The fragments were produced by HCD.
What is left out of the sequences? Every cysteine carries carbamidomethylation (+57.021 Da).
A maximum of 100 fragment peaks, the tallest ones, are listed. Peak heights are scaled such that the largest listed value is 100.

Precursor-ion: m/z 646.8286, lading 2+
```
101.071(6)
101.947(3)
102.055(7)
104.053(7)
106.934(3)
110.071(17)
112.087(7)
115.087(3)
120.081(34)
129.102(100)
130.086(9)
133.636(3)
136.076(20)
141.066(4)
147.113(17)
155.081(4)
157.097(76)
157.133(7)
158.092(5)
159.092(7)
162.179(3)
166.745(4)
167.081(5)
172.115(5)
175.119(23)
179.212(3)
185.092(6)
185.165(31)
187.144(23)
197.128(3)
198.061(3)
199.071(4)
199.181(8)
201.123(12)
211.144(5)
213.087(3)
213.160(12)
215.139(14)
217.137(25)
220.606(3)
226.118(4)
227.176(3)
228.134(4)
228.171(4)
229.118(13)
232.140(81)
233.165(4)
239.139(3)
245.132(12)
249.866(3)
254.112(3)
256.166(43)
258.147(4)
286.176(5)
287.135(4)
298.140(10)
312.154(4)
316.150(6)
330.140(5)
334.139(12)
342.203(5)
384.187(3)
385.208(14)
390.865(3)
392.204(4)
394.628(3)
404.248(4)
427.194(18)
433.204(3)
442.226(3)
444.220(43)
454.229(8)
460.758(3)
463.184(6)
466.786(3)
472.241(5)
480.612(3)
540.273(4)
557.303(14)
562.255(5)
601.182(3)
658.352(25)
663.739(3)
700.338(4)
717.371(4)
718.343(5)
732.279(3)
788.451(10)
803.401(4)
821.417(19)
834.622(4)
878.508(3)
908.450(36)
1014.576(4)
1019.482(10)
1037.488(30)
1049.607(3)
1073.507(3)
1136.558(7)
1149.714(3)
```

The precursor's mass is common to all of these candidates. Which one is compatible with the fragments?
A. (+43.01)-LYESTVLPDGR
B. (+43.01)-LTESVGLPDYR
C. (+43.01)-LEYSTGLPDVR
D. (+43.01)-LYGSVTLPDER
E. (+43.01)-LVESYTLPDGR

Answer: E

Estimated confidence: very high, 99%
Peak labels:
* 175.12 = y1
* 232.14 = y2
* 444.22 = y4
* 557.30 = y5
* 658.35 = y6
* 821.42 = y7
* 908.45 = y8
* 1037.49 = y9
* 1136.56 = y10
* 157.10 = b1
* 256.17 = b2
* 385.21 = b3
* 472.24 = b4
* 158.09 = y1-NH3
* 330.14 = y3-NH3
* 427.19 = y4-NH3
* 540.27 = y5-NH3
* 803.40 = y7-H2O
* 1019.48 = y9-H2O
* 454.23 = b4-H2O
* 718.34 = b6-H2O
* 129.10 = a1
* 228.17 = a2
* 185.09 = internal-PD-CO
* 187.14 = internal-TL-CO
* 197.13 = internal-TL-H2O
* 201.12 = internal-VE-CO
* 211.14 = internal-LP
* 213.09 = internal-PD
* 215.14 = internal-TL
* 229.12 = internal-VE
* 298.14 = internal-VES-H2O
* 316.15 = internal-VES
* 102.06 = immonium E
* 112.09 = immonium R-NH3
* 136.08 = immonium Y